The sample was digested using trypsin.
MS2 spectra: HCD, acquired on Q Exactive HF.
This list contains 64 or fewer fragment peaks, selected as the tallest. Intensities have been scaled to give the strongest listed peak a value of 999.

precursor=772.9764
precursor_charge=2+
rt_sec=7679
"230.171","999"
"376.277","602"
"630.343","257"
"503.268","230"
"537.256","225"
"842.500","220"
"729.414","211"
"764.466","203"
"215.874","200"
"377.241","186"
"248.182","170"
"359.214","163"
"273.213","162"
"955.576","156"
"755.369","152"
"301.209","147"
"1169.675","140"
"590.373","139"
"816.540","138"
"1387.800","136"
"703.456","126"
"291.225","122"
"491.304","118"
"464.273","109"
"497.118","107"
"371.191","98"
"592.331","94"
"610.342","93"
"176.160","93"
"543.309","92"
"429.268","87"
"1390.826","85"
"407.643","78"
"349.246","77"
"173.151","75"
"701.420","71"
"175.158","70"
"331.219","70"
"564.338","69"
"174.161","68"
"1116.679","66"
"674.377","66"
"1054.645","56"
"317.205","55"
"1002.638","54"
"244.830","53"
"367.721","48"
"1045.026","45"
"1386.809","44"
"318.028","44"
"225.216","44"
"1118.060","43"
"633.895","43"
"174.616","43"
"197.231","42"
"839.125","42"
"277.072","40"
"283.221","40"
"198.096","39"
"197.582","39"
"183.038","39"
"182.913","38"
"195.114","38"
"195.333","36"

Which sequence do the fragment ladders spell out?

Precursor record: m/z 772.9764 | charge 2+ | neutral mass 1543.938 Da.

y ladder, starting at 19.018 for water plus a proton, read from the C-terminus:
y1 376.277: +357.259 = K(+229.16)
y2 491.304: +115.027 = D
y3 590.373: +99.069 = V
y4 703.456: +113.083 = L/I
y5 816.540: +113.084 = L/I
y? 1002.638: +186.098 = a mass that would fit W, or S + V
y? 1116.679: +114.041 = N
From the final y ion to the whole peptide (MH+): 428.27 = a mass that would fit A + Q, after taking off the terminal +229.16

Series: b; read from: N-terminus; start: a proton (1.007):
b1 301.209: +300.202 = A with the terminal +229.16
b2 429.268: +128.059 = Q
b3 543.309: +114.041 = N
b4 630.343: +87.034 = S
b5 729.414: +99.071 = V
b6 842.500: +113.086 = L/I
b7 955.576: +113.076 = L/I
b8 1054.645: +99.069 = V
b9 1169.675: +115.030 = D
Gap between the last b ion and the whole peptide (MH+, less water): 357.26 = K(+229.16)

Match = [+229.1629]-AQNSVIIVDK[+229.1629], mass (calc.) = 1543.934 Da. Caveat: nothing in these steps tells L from I.

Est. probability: 99%
Fragment assignments:
230.17: whole tag
273.21: a(1)
301.21: b(1)
376.28: y(1)
429.27: b(2)
491.30: y(2)
543.31: b(3)
590.37: y(3)
630.34: b(4)
701.42: a(5)
703.46: y(4)
729.41: b(5)
764.47: precursor-NH3++
816.54: y(5)
842.50: b(6)
955.58: b(7)
1002.64: y(7)
1054.65: b(8)
1116.68: y(8)
1169.68: b(9)